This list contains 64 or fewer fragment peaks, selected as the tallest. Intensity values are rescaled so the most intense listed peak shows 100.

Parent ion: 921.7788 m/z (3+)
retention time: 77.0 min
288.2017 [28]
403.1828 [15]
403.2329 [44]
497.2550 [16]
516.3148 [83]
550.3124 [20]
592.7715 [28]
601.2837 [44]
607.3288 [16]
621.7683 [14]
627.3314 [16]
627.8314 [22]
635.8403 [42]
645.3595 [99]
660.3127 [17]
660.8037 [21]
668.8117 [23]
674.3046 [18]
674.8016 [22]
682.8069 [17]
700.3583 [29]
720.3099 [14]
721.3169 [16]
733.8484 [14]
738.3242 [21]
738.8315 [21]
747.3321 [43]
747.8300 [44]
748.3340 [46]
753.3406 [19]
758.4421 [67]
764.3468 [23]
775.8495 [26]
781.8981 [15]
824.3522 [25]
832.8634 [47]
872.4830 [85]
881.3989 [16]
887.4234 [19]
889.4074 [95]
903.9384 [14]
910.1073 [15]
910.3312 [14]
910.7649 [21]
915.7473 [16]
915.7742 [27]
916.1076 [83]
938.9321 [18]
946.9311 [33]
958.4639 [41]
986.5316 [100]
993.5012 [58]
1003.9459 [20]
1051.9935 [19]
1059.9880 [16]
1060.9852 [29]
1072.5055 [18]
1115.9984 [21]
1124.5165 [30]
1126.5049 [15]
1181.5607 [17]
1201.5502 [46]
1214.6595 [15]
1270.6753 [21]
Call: TSAE[Methyl]FHSLANEYEGNLNNLELDLR
Match probability: 0.85
Competing matches: none found
Mods: methylation on E4
Elemental formula: C119H183N33O43
Monoisotopic mass: 2762.3148 Da
Precursor mass error: -0.1 ppm
Bond coverage: 16 of 23
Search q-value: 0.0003
Observed mass: 2762.315 Da
Residues the ladder does not order: T1-E4, F5-L8, L23-R24
Assignments:
288.2017 [28] (y2)
403.1828 [15] (b4)
403.2329 [44] (y3)
497.2550 [16] (unassigned)
516.3148 [83] (y4)
550.3124 [20] (y9++)
592.7715 [28] (b11-NH3++)
601.2837 [44] (b11++)
607.3288 [16] (y10++)
621.7683 [14] (unassigned)
627.3314 [16] (y11-NH3++)
627.8314 [22] (y11-NH3++ isotope)
635.8403 [42] (y11++)
645.3595 [99] (y5)
660.3127 [17] (unassigned)
660.8037 [21] (unassigned)
668.8117 [23] (unassigned)
674.3046 [18] (b12-NH3++)
674.8016 [22] (b12-NH3++ isotope)
682.8069 [17] (b12++)
700.3583 [29] (y12++)
720.3099 [14] (unassigned)
721.3169 [16] (unassigned)
733.8484 [14] (unassigned)
738.3242 [21] (b13-H2O++)
738.8315 [21] (b13-NH3++)
747.3321 [43] (b13++)
747.8300 [44] (b13++ isotope)
748.3340 [46] (b13++ 2nd isotope)
753.3406 [19] (unassigned)
758.4421 [67] (y6)
764.3468 [23] (unassigned)
775.8495 [26] (b14++)
781.8981 [15] (y13++)
824.3522 [25] (b15-NH3++)
832.8634 [47] (b15++)
872.4830 [85] (y7)
881.3989 [16] (unassigned)
887.4234 [19] (b8)
889.4074 [95] (b16++)
903.9384 [14] (unassigned)
910.1073 [15] (unassigned)
910.3312 [14] (unassigned)
910.7649 [21] (unassigned)
915.7473 [16] (unassigned)
915.7742 [27] (parent-H2O+++)
916.1076 [83] (parent-NH3+++)
938.9321 [18] (unassigned)
946.9311 [33] (unassigned)
958.4639 [41] (b9)
986.5316 [100] (y8)
993.5012 [58] (unassigned)
1003.9459 [20] (unassigned)
1051.9935 [19] (unassigned)
1059.9880 [16] (b19++)
1060.9852 [29] (unassigned)
1072.5055 [18] (b10)
1115.9984 [21] (b20-NH3++)
1124.5165 [30] (b20++)
1126.5049 [15] (unassigned)
1181.5607 [17] (unassigned)
1201.5502 [46] (b11)
1214.6595 [15] (unassigned)
1270.6753 [21] (y11)

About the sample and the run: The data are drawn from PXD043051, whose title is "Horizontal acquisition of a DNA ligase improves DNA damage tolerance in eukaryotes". Source species: Adineta vaga. Sample details: material: whole animal soluble protein extract. Digestion was done with trypsin. The data come from timsTOF Pro.